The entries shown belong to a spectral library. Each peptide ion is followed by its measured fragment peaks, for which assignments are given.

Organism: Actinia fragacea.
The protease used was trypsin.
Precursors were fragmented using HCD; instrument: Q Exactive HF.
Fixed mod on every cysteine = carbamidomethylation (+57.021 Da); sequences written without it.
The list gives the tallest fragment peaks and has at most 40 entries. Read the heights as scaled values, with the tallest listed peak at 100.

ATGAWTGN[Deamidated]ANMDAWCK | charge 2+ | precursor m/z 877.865
159.092 [100] Imm-W,
1167.455 [82] y10,
1268.487 [76] y11,
212.103 [56] b3-H2O,
307.144 [54] y2,
301.151 [50] b4,
564.260 [49] y4,
230.114 [44] b3,
129.103 [43] y1-H2O,
493.223 [35] y3,
273.156 [34] a4,
764.431 [34],
136.076 [33],
258.091 [32],
210.986 [27],
1454.577 [26] y12,
322.188 [26],
133.043 [25] Imm-C(cam),
655.824 [24],
995.405 [23] y8,
814.404 [23],
1166.468 [22],
356.145 [22],
120.081 [22],
924.368 [21] y7,
147.113 [21] y1,
459.235 [21] a5,
130.066 [21],
521.271 [21],
110.072 [20],
299.172 [20],
487.231 [19] b5,
705.314 [19],
1267.615 [19],
130.087 [19] y1-NH3,
810.324 [19] y6,
679.285 [19] y5,
173.092 [18] b2,
746.417 [18],
990.482 [18]
Reliability: probable, 95%

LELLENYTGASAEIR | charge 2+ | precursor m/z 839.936
243.134 [100] b2,
804.421 [72] y8,
1210.568 [68] y11,
1081.526 [65] y10,
356.218 [61] b3,
232.112 [60],
703.373 [41] y7,
967.484 [38] y9,
1323.653 [29] y12,
215.139 [24] a2,
175.119 [18] y1,
777.387 [17],
288.203 [16] y2,
575.315 [15] y5,
199.181 [14] int(LL-CO),
260.107 [13],
209.140 [12],
237.135 [12],
1018.534 [12],
227.176 [12] int(LL),
1193.544 [10] y11-NH3,
110.072 [10],
129.103 [10],
591.309 [10],
485.261 [9] int(ELLE),
646.351 [9] y6,
325.187 [9],
890.471 [8],
1192.557 [8] y11-H2O,
1089.572 [8],
1436.740 [8] y13,
1064.510 [7] y10-NH3,
120.081 [7],
1097.075 [7],
1129.078 [7],
169.097 [7],
469.303 [7] b4,
136.076 [7] Imm-Y,
1441.783 [6],
141.103 [6]
Reliability: confident, 99%